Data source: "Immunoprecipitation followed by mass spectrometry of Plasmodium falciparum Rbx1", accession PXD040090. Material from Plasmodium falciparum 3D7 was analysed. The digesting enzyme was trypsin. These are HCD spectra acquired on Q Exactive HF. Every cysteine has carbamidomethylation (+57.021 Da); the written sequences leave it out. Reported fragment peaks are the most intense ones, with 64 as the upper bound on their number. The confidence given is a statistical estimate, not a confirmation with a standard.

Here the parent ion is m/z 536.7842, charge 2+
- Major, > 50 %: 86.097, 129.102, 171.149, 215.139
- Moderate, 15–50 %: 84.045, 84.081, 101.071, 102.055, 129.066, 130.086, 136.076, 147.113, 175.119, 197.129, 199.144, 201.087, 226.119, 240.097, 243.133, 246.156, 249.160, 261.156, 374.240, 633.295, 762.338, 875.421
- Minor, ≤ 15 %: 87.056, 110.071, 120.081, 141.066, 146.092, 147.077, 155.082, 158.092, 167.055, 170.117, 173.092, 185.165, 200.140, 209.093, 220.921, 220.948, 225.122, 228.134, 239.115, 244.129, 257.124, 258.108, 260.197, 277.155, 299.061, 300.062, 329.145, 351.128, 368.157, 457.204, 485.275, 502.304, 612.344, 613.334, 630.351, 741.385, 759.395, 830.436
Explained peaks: 147.113 [y1+ +K], 261.156 [y2+ +N], 374.240 [y3+ +L], 502.304 [y4+ +Q], 630.351 [y5+ +Q], 759.395 [y6+ +E], 830.436 [y7+ +A], 243.133 [b2+ +EL], 129.102 [y1-H2O+], 130.086 [y1-NH3+], 244.129 [y2-NH3+], 485.275 [y4-NH3+], 613.334 [y5-NH3+], 741.385 [y6-H2O+], 225.122 [b2-H2O+], 102.055 [a1+], 215.139 [a2+], 329.145 [AEQ internal], 457.204 [AEQQ internal], 84.045 [immonium E-H2O], 84.081 [immonium K-NH3], 86.097 [immonium L/I], 87.056 [immonium N], 101.071 [immonium Q]
Possible peptides:
1. ELAEQQLNK (0.99)
Calculated monoisotopic mass: 1071.5560 Da | Intensity explained: 50% | Backbone bonds with an ion: 7 of 8 | Protein match: Tetratricopeptide repeat protein, putative (PF3D7_1241900, Q8I510) | Species: Plasmodium falciparum | Neutral mass: 1071.554 Da